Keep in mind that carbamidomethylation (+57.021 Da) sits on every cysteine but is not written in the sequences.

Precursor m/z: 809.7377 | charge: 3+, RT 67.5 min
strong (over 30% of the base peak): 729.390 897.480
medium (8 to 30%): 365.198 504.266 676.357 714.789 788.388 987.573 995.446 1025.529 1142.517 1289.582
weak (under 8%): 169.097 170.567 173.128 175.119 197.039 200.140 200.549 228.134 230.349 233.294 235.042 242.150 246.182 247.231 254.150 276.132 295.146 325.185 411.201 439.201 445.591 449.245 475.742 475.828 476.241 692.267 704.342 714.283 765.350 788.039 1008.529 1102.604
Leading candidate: GAFYLQGEEFFIQPAPGVATER [90%]
PTMs: none
Precursor mass error: +0.3 ppm
Share of listed intensity explained: 67%
Bonds covered: 10 of 21
Precursor neutral mass: 2426.191 Da
Order not fixed by the main ion series: G1-F3, L5-E9, P14-A15, P16-V18, A19-E21
Ion assignments: y9 897.480; y7 729.390; y7^2 365.198; b11 1289.582; y10-H2O^2 504.266; y10 1025.529; b10 1142.517; b9 995.446; internal GVA 228.134; a4 411.201; y1 175.119; internal APGV 325.185; b3 276.132; y4 476.241; b4 439.201; y9^2 449.245; internal PA 169.097; internal PGV 254.150; internal FF 295.146; internal LQ 242.150

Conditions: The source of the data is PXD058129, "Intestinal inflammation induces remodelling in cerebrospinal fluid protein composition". The biological material was derived from Mus musculus. Recorded for this sample: material: cerebrospinal fluid; extract: ENRICH-iST bead enrichment. Protein cleavage by trypsin. Instrument for these spectra: Q Exactive.